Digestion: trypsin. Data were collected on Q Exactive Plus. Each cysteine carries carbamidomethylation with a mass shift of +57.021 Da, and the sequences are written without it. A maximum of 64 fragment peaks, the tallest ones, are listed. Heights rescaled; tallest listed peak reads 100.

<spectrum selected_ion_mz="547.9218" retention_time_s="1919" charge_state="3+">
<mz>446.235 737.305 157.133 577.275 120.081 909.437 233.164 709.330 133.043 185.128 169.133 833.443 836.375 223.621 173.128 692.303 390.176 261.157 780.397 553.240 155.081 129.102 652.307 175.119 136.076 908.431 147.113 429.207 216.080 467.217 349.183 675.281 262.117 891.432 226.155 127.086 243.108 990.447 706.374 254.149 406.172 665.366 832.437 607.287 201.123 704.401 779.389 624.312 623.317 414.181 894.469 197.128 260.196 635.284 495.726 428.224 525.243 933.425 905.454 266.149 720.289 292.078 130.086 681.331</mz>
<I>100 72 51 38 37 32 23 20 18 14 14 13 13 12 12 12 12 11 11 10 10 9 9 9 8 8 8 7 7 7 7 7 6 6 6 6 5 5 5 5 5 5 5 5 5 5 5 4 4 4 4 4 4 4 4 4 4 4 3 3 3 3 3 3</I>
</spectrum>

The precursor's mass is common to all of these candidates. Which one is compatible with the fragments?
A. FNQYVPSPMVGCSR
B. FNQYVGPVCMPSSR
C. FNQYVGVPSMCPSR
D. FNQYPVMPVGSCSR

FNQYVGPVCMPSSR, candidate B. Count the b and y ions that match: 7 for A, 17 for B, 12 for C and 4 for D.

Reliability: firm
Peaks accounted for: 175.119 y1, 349.183 y3, 446.235 y4, 223.621 y4²⁺, 577.275 y5, 737.305 y6, 836.375 y7, 933.425 y8, 467.217 y8²⁺, 990.447 y9, 495.726 y9²⁺, 262.117 b2, 390.176 b3, 553.240 b4, 652.307 b5, 709.330 b6, 905.454 b8, 428.224 y4-H2O, 429.207 y4-NH3, 635.284 b5-NH3, 692.303 b6-NH3, 525.243 a4, 624.312 a5, 681.331 a6, 127.086 internal-GP-CO, 155.081 internal-GP, 169.133 internal-PV-CO, 197.128 internal-PV, 243.108 internal-NQ, 254.149 internal-VGP, 292.078 internal-CM, 406.172 internal-NQY, 414.181 internal-GPVC, 120.081 F immonium, 133.043 C(cam) immonium, 136.076 Y immonium